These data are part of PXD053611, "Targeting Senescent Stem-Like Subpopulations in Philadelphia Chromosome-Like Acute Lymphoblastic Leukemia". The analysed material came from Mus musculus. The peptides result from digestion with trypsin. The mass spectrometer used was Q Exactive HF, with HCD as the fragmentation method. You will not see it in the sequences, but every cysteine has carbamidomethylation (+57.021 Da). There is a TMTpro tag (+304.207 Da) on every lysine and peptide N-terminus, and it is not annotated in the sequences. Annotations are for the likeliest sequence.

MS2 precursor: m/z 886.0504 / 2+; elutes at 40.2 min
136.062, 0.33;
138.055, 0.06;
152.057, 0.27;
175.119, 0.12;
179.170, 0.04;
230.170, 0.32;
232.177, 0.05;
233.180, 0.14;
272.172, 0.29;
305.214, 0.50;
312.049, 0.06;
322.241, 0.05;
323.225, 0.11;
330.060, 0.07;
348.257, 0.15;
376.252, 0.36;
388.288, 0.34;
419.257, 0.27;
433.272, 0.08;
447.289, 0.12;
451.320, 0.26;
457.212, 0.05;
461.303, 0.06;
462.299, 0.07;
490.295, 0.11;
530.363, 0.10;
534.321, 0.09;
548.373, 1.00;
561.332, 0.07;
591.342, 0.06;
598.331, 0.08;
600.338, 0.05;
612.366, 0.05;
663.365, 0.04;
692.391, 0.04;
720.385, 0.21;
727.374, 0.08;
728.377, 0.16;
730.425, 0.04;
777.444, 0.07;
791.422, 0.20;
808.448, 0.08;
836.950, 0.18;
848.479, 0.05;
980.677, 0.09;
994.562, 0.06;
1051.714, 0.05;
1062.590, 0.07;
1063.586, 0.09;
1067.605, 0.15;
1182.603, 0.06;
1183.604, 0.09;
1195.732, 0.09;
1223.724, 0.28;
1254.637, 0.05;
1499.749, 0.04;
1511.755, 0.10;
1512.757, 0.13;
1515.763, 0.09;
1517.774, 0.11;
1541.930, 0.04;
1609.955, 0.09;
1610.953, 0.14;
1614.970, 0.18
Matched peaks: y1 451.320 | y2 548.373 | y3 980.677 | y4 1051.714 | b1 376.252 | b2 447.289 | b3 534.321 | b4 591.342 | b5 720.385 | b6 791.422 | b7 1223.724 | b7^2 612.366 | y2-H2O 530.363 | a1 348.257 | a5 692.391 | a7 1195.732 | cleaved tag 305.214
Call: AASGEAKPK
Confidence: confident, 99%
Mods: only the fixed ones | Calculated mass: 1770.0821 Da | Matched intensity: 41% | Observed mass: 1770.086 Da | Order not shown by the fragments: none